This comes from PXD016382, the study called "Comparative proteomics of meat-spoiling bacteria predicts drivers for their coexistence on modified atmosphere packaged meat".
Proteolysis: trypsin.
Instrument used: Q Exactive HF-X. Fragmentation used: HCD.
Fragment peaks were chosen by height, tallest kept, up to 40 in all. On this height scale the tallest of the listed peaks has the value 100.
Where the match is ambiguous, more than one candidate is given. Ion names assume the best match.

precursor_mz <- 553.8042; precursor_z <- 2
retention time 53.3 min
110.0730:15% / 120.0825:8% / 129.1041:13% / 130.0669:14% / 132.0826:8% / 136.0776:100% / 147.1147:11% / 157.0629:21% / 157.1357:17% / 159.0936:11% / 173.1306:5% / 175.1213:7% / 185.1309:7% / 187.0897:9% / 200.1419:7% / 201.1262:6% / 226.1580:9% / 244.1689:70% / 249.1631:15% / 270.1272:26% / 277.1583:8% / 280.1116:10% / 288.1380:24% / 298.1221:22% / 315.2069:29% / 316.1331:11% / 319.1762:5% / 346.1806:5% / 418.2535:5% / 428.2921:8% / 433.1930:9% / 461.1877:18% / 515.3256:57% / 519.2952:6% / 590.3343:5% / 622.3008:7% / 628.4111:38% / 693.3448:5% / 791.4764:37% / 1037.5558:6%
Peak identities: 147.11: y1; 244.17: y2; 315.21: y3; 428.29: y4; 515.33: y5; 628.41: y6; 791.48: y7; 316.13: b2; 129.10: y1-H2O; 226.16: y2-H2O; 249.16: y5-H2O++; 298.12: b2-H2O; 461.19: b3-H2O; 288.14: a2; 157.14: internal IA-CO; 173.13: internal LS-CO; 185.13: internal IA; 201.13: internal LS; 277.16: internal YL; 136.08: Imm-Y; 159.09: Imm-W
First choice: EWYLSIAPK 99%
Modifications: none | Formula: C54H79N11O14 | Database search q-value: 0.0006 | Protein match: Nucleotidyltransferase domain-containing protein (RAK27_13070, A0AAW9JY81) | Residues: 55-63 | Neutral mass: 1105.594 Da | Order not fixed by the main ion series: E1-W2